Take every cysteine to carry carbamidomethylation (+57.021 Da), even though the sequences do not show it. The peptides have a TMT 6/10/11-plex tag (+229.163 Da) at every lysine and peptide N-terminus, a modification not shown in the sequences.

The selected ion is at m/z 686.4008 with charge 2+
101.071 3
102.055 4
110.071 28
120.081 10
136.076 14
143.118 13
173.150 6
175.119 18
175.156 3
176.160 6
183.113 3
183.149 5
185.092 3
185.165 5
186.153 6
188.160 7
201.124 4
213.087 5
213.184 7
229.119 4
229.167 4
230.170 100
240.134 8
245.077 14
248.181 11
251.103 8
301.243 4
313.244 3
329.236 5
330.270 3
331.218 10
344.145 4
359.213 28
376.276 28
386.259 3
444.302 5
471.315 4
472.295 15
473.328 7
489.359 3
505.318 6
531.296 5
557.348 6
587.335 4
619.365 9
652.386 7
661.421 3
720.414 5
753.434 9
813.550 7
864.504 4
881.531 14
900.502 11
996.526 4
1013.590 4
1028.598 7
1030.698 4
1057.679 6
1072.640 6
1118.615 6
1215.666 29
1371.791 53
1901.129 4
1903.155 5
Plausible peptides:
  EIFTFEK - secure
Modified residues: only the fixed ones; Formula: C60[13C]8H104N10[15N]2O17; Monoisotopic mass: 1370.7851 Da; Intensity explained: 48%; Backbone bonds with an ion: 6 of 6; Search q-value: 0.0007; Protein: Erbin (ERBIN, Q96RT1); Position in protein: 40-46; Species: Homo sapiens; Observed mass: 1370.787 Da; Order taken from the database: none
Fragment ions:
ion	m/z
cleaved tag	230.170
precursor	1371.791
b1	359.213
y1	376.276
b2	472.295
y5	900.502
imm. F	120.081
a1	331.218
b3	619.365
y4	753.434
y3	652.386
y2	505.318
a2	444.302
b4	720.414
b6	996.526
imm. E	102.055
y6	1013.590

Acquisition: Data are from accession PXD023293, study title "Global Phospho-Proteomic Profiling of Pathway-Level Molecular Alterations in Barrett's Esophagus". Sample organism: Homo sapiens. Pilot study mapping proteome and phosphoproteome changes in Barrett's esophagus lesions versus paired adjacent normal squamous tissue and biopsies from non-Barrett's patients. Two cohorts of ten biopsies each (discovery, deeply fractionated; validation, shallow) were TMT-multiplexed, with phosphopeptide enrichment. Sample conditions: material: esophageal biopsy; multiplexed: Barrett's esophagus, paired adjacent normal and non-Barrett's control biopsies. The proteins underwent trypsin digestion. Acquisition instrument: Q Exactive HF-X. Where isotope peaks gave a fragment's charge, it was converted to its singly charged m/z.